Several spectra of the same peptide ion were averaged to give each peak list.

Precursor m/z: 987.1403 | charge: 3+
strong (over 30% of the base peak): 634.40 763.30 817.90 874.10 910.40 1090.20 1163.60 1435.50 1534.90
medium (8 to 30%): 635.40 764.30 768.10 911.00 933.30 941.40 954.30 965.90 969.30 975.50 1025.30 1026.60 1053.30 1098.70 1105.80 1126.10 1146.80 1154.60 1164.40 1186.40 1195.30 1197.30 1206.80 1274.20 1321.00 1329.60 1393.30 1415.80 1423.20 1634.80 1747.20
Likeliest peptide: TLSFVTDC[Carbamidomethyl]ESPVVVVLSESM[Oxidation]EPSFQR (0.90)
Intensity explained: 68%
Protein: Signal peptidase complex catalytic subunit sec11 (sec11, O74323)
Location: 29-54
Residues whose order the peaks leave open: T1-V5, T6-D7, C8-E9, S10-V13, S17-M20, P22-Q25
Fragment assignments: 634.40 y5, 763.30 y6, 954.30 y17 2+, 1098.70 y19 2+, 1206.80 y21 2+, 1053.30 b9, 1435.50 b13, 1534.90 b14, 768.10 b14 2+, 817.90 b15 2+, 874.10 b16 2+, 1163.60 b21 2+, 1393.30 b25 2+, 1195.30 y10-H2O, 1090.20 b20-H2O 2+, 1154.60 b21-H2O 2+, 910.40 y7 or y16 2+, 1025.30 b19 2+ or a9, 1329.60 y23 2+ or b24 2+, 635.40 y5 iso1

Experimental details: The sample originates from Schizosaccharomyces pombe. Fragmentation = CID. The fragment scans are low resolution (about ±0.5 m/z).